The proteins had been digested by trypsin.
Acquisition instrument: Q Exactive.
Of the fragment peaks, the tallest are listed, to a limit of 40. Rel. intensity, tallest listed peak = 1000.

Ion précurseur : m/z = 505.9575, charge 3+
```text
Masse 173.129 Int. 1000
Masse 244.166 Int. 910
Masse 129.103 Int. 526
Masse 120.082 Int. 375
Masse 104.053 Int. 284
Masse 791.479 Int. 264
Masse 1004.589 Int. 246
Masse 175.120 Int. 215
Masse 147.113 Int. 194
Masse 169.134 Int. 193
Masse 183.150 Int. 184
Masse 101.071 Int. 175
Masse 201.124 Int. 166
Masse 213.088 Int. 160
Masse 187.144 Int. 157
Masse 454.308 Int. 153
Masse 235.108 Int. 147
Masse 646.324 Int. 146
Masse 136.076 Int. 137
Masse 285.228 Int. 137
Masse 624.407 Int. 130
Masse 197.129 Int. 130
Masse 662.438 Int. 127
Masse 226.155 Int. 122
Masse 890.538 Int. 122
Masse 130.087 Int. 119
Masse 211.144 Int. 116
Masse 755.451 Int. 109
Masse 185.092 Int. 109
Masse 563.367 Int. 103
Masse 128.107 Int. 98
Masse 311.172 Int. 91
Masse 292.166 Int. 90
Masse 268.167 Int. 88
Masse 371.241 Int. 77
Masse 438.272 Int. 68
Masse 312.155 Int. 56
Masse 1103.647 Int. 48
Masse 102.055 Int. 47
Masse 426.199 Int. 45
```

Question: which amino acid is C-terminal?
Arginine, i.e. R.

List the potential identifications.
{"TVDPVNVEVFLKR": 0.99}

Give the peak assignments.
175.120 y1, 563.367 y4, 662.438 y5, 791.479 y6, 890.538 y7, 1004.589 y8, 1103.647 y9, 201.124 b2, 173.129 a2, 311.172 internal PVN, 312.155 internal VDP, 426.199 internal DPVN, 102.055 immonium E, 120.082 immonium F

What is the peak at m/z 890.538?
What appears at m/z 890.538 is y7, namely the last 7 residues (VEVFLKR), charge 1+.

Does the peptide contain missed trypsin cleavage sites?
Yes, 1: after K12.

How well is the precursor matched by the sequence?
The m/z calculates to 505.9558, so the error is +3.3 ppm.

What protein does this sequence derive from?
MinD/ParA family protein (FUT82_06140, A0A0B7GVC9, Treponema phagedenis), residues 201 to 213.